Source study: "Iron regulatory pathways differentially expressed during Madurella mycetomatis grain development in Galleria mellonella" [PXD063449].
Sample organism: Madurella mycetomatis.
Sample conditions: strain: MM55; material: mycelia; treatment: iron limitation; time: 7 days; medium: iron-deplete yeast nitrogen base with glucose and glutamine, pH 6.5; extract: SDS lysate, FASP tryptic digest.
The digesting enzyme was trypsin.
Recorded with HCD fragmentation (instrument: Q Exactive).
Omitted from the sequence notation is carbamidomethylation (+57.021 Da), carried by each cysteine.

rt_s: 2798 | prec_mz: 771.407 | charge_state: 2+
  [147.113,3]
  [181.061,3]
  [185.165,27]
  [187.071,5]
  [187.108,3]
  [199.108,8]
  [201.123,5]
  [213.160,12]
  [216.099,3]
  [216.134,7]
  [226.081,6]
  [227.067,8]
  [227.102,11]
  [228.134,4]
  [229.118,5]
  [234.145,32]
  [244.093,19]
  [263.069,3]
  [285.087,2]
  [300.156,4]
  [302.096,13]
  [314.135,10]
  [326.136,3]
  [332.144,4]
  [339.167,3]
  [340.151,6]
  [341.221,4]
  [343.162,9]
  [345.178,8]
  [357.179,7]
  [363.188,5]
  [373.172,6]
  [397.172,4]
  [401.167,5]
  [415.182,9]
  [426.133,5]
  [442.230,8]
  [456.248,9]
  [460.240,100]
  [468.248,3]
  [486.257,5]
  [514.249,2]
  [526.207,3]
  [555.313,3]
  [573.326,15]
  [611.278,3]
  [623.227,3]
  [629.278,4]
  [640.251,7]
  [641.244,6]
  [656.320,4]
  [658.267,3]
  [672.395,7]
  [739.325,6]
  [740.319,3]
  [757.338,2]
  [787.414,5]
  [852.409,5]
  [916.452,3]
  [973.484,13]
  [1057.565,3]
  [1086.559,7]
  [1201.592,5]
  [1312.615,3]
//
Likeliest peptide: IVQDLGEDVLPESK - secure
Modifications: none; Theoretical neutral mass: 1540.7985 Da; Intensity explained: 79%; Protein: Lon protease homolog, mitochondrial (PIM1, A0A175W1N7); Location: 795-808; Taxon: Madurella mycetomatis; Precursor neutral mass: 1540.799 Da; Order not shown by the fragments: I1-V2
Fragment matches: [(460.240, "y4+"), (234.145, "y2+"), (185.165, "a2+"), (244.093, "QD internal"), (573.326, "y5+"), (973.484, "y9+"), (302.096, "GED internal"), (213.160, "b2+"), (227.102, "PE internal"), (314.135, "PES internal"), (343.162, "VQD internal"), (456.248, "b4+"), (415.182, "DLGE internal"), (442.230, "y4-H2O+"), (199.108, "PE-CO internal"), (345.178, "y3-H2O+"), (357.179, "QDL internal"), (672.395, "y6+"), (216.134, "y2-H2O+"), (1086.559, "y10+"), (363.188, "y3+"), (401.167, "GEDV internal"), (229.118, "DL internal"), (787.414, "y7+"), (852.409, "b8-H2O+"), (1201.592, "y11+"), (187.071, "GE internal"), (201.123, "DL-CO internal"), (228.134, "VQ internal"), (300.156, "LGE internal"), (656.320, "y12-H2O++"), (341.221, "b3+"), (216.099, "QD-CO internal"), (916.452, "y8+"), (147.113, "y1+"), (555.313, "y5-H2O+"), (1312.615, "y12-NH3+")]